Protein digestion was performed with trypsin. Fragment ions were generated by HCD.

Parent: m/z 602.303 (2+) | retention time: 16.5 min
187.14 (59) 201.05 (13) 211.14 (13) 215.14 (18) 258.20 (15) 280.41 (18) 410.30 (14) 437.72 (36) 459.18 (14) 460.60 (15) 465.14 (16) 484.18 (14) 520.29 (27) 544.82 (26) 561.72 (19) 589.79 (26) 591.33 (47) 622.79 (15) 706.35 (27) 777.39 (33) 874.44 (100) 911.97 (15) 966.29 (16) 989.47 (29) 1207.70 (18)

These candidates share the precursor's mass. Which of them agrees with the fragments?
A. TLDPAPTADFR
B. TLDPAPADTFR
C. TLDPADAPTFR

C; TLDPADAPTFR. Matched b and y ions: 6 for A, 6 for B and 8 for C.

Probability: 99%
Matched peaks: 520.29 (y_4), 591.33 (y_5), 706.35 (y_6), 777.39 (y_7), 874.44 (y_8), 437.72 (y_8^2+), 989.47 (y_9), 215.14 (b_2), 187.14 (a_2)